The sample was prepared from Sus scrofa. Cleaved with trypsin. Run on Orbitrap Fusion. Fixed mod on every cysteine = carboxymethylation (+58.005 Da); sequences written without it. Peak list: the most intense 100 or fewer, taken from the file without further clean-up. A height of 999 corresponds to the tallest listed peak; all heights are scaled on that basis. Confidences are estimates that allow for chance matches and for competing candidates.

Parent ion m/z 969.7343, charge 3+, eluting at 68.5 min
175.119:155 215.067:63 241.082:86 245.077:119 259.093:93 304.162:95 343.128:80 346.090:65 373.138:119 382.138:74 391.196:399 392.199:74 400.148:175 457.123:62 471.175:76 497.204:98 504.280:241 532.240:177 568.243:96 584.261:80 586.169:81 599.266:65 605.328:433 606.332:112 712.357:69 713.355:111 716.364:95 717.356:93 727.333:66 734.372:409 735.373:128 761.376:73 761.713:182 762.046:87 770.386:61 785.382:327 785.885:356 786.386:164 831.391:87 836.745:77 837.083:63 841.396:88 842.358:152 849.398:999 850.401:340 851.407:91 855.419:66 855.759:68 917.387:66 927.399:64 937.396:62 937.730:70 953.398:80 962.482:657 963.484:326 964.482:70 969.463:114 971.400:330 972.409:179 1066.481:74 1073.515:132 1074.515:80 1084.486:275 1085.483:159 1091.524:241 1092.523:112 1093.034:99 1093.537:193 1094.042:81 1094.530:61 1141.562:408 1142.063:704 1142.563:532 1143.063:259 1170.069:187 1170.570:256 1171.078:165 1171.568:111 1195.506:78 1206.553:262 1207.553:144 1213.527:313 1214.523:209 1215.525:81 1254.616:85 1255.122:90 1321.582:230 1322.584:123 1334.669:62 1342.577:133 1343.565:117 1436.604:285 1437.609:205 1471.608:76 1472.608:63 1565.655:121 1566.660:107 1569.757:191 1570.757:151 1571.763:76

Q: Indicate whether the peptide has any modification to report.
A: No, none.

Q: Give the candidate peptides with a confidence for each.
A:
* GDAEKPEDELEEEDDDELDETLSER (high, 99%)

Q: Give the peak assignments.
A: 175.119 -> y1; 241.082 -> int. EE-H2O; 245.077 -> int. ED; 259.093 -> int. EE; 304.162 -> y2; 346.090 -> int. DDD; 373.138 -> b4; 391.196 -> y3; 392.199 -> y3 isotope; 471.175 -> int. PEDE; 504.280 -> y4; 584.261 -> int. PEDEL; 605.328 -> y5; 606.332 -> y5 isotope; 716.364 -> y6-H2O; 727.333 -> b7; 734.372 -> y6; 735.373 -> y6 isotope; 831.391 -> y7-H2O; 842.358 -> b8; 849.398 -> y7; 850.401 -> y7 isotope; 851.407 -> y7 2nd isotope; 953.398 -> b9-H2O; 962.482 -> y8; 963.484 -> y8 isotope; 964.482 -> y8 2nd isotope; 971.400 -> b9; 972.409 -> b9 isotope; 1066.481 -> b10-H2O; 1073.515 -> y9-H2O; 1074.515 -> y9-H2O isotope; 1084.486 -> b10; 1085.483 -> b10 isotope; 1091.524 -> y9; 1092.523 -> y9 isotope; 1195.506 -> b11-H2O; 1206.553 -> y10; 1207.553 -> y10 isotope; 1213.527 -> b11; 1214.523 -> b11 isotope; 1215.525 -> b11 2nd isotope; 1321.582 -> y11; 1322.584 -> y11 isotope; 1342.577 -> b12; 1436.604 -> y12; 1437.609 -> y12 isotope; 1471.608 -> b13; 1472.608 -> b13 isotope; 1565.655 -> y13; 1566.660 -> y13 isotope

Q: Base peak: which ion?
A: The annotation at m/z 849.398 is y7, which stands for the last 7 residues (DETLSER), charge 1+.